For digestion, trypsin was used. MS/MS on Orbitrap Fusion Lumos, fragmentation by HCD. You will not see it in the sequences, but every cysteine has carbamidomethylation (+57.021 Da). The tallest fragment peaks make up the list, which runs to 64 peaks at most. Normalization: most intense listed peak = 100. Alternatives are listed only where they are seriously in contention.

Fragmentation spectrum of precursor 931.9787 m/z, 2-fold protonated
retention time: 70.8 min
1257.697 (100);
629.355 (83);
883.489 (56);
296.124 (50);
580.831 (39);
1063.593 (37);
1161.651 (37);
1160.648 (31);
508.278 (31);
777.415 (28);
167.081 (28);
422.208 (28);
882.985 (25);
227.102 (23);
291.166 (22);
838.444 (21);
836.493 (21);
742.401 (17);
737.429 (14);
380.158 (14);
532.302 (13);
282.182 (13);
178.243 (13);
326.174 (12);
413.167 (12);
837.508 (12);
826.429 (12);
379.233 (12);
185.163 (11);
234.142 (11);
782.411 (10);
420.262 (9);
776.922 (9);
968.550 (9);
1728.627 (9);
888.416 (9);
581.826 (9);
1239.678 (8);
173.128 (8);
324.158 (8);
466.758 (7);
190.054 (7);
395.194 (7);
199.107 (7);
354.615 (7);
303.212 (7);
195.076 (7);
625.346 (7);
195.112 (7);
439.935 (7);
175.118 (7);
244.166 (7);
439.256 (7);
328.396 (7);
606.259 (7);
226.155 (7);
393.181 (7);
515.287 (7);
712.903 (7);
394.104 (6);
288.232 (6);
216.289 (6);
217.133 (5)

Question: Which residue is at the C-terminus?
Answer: K = lysine.

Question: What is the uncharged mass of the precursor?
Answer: The m/z less the proton mass (1.00728), all multiplied by 2, is 1861.943 Da.

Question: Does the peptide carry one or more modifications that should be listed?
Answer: Yep: phosphorylation on S3.

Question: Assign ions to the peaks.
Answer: 185.163: a2; 195.112: internal-PP; 199.107: internal-PE-CO; 226.155: internal-PK; 227.102: internal-PE; 234.142: y2; 282.182: b3-H3PO4; 291.166: y3; 379.233: b4-H3PO4; 380.158: b3; 420.262: internal-PPPK; 422.208: y4; 508.278: b5-H3PO4; 532.302: y10^2+; 580.831: y11^2+; 606.259: b5; 629.355: y12^2+; 742.401: y14^2+; 776.922: y15-H3PO4^2+; 838.444: y8; 882.985: p-H3PO4^2+; 1063.593: y10; 1160.648: y11; 1161.651: y11 M+1; 1239.678: y12-H2O; 1257.697: y12

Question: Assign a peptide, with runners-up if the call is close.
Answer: LVS[Phospho]PEPPPKGFLVMGSK
Confidence: 0.99

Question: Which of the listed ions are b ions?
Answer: b3 and b5.

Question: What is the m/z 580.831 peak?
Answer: Ion: y11^2+. m/z: 580.831. Corresponds to the last 11 residues (PPKGFLVMGSK), charge 2+.